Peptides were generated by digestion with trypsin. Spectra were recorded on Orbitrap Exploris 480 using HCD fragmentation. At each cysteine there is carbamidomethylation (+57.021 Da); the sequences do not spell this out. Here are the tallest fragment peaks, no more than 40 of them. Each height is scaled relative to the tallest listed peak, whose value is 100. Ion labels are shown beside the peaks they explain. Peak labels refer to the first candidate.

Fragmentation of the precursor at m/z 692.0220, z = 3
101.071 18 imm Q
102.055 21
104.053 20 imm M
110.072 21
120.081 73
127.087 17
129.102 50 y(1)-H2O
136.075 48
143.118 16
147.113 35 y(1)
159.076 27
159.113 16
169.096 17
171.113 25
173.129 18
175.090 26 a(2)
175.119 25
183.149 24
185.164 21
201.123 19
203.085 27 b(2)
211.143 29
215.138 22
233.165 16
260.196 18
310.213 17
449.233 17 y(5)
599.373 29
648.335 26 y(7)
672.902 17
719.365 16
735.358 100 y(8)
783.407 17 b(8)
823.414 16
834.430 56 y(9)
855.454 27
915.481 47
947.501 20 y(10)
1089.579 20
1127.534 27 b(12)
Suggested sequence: AMLDPALAASDALVSAQTGSGK
Chance of being right: 90%
Modifications: none
Elemental formula: C87H148N24O32S
Theoretical neutral mass: 2073.0412 Da
Precursor error: +1.4 ppm
Intensity explained: 40%
Cleavages seen: 8 of 21
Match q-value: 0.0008
Neutral mass: 2073.044 Da
Order not fixed by the main ion series: A1-M2, L3-A8, A9-A12, A16-Q17, T18-G21